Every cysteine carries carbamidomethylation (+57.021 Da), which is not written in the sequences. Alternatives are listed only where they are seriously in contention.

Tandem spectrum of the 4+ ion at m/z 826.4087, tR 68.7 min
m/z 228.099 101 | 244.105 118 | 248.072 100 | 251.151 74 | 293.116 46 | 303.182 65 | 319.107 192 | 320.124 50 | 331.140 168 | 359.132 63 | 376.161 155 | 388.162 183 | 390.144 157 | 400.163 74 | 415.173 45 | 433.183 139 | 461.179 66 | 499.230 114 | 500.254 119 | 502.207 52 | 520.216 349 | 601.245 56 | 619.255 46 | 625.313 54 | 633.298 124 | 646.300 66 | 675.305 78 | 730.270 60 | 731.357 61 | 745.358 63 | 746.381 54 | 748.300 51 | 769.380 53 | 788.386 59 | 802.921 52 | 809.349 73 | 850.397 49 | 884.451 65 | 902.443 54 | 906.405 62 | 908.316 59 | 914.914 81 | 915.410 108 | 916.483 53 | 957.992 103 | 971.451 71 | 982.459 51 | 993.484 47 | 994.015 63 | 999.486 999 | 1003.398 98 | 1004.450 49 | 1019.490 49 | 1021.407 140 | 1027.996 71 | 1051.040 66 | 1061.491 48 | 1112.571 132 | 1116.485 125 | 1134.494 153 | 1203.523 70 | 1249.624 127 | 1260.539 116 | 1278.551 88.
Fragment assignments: y2 (303.182), y8 2+ (500.254), y10 2+ (625.313), y5 (675.305), y6 (788.386), y13 2+ (802.921), y14 2+ (884.451), y7 (902.443), y15 2+ (957.992), y8-NH3 (982.459), y8 (999.486), y9 (1112.571), y10 (1249.624)
Likeliest peptide: ADNKFNKEQQNAFYEILHLPNLNEEQR - good, 90%
Modifications: none | Monoisotopic mass: 3301.6116 Da | Precursor mass error: -1.8 ppm | Intensity explained: 30% | Bond coverage: 10 of 26 | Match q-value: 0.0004 | Protein match: Immunoglobulin G-binding protein A (spa, P38507) | Position in protein: 212-238 | Taxon: Staphylococcus aureus | Observed mass: 3301.606 Da

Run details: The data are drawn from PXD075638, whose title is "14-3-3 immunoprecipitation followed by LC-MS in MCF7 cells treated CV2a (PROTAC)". The sample was sourced from Homo sapiens. The digestion used trypsin. The measurements used Orbitrap Exploris 480 as the mass spectrometer and HCD for fragmentation.